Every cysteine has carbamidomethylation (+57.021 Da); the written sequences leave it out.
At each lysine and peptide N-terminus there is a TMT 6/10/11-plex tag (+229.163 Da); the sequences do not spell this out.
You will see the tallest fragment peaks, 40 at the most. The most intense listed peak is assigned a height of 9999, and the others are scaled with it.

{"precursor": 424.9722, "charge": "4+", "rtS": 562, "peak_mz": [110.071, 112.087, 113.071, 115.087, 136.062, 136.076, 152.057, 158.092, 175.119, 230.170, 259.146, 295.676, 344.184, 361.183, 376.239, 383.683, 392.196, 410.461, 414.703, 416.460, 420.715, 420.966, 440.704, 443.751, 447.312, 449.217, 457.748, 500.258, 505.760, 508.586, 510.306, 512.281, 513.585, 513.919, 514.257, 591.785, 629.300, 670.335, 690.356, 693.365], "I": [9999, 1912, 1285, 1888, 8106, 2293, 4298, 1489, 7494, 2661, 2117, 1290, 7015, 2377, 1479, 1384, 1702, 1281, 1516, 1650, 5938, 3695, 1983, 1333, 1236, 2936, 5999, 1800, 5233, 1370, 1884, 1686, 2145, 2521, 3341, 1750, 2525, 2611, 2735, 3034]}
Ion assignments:
* 110.07 = imm(H)
* 112.09 = imm(R-17)
* 158.09 = y1-17
* 175.12 = y1
* 230.17 = cleaved tag
* 259.15 = y4^2+
* 344.18 = b4^2+
* 361.18 = y3
* 383.68 = y6-17^2+
* 392.20 = y6^2+
* 420.72 = prec-17^4+
* 420.97 = prec-17^4+ 13C
* 440.70 = y7-17^2+
* 449.22 = y7^2+
* 457.75 = b6^2+
* 500.26 = y4-17
* 505.76 = y8^2+
* 591.79 = y10^2+
* 629.30 = y5-17
* 670.34 = b4-17
Assignment: ERGDINHERGER, probability 0.99
PTMs: only the fixed ones
Formula: C65[13C]4H114N25[15N]O24
Cleavages seen: 7 of 11
Precursor neutral mass: 1695.860 Da
Residues the ladder does not order: E1-R2, G3-D4, H7-E8, G10-E11

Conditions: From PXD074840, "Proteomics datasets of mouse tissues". The sample analysed here came from Mus musculus. Experimental condition: strain: C57BL/6N; sex: male and female mixed in TMT set. Proteins were proteolysed with trypsin. Precursors were fragmented using HCD; instrument: Orbitrap Exploris 240.